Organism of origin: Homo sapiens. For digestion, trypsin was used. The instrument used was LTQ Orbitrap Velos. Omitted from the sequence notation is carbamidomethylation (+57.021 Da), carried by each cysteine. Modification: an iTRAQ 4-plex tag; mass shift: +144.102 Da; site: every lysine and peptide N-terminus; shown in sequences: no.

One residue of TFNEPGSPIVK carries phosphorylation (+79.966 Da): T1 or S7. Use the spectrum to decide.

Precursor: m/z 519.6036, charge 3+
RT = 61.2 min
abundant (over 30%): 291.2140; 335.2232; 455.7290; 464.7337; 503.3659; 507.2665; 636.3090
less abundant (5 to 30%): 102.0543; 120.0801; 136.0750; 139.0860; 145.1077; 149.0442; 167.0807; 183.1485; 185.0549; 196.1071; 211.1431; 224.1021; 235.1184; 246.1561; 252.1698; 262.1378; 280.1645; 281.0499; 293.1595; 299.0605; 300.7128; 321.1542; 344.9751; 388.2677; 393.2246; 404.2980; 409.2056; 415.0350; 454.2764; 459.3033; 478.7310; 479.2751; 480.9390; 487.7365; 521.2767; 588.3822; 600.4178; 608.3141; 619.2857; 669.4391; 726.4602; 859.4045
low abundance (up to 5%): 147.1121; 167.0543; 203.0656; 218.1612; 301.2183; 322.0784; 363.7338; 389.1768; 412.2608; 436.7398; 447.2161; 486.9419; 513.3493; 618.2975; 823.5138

It is S7, and not T1, that fits b1 at 246.1561, b3 at 507.2665 and b4 at 636.3090. Site assignment: S7 (TFNEPGS(ph)PIVK).

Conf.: almost certain
Peaks accounted for: 102.0543 = immonium E, 120.0801 = immonium F, 145.1077 = cleaved tag, 183.1485 = int PI-CO, 211.1431 = int PI, 218.1612 = a1, 246.1561 = b1, 291.2140 = y1, 300.7128 = y4++, 322.0784 = int PGS(ph), 335.2232 = y5-H3PO4++, 363.7338 = y6-H3PO4++, 393.2246 = b2, 412.2608 = y7-H3PO4++, 479.2751 = a3, 486.9419 = parent-H3PO4+++, 503.3659 = y3, 507.2665 = b3, 600.4178 = y4, 608.3141 = a4, 618.2975 = b4-H2O, 619.2857 = b4-NH3, 636.3090 = b4, 669.4391 = y5-H3PO4, 726.4602 = y6-H3PO4, 823.5138 = y7-H3PO4, 859.4045 = b7-H3PO4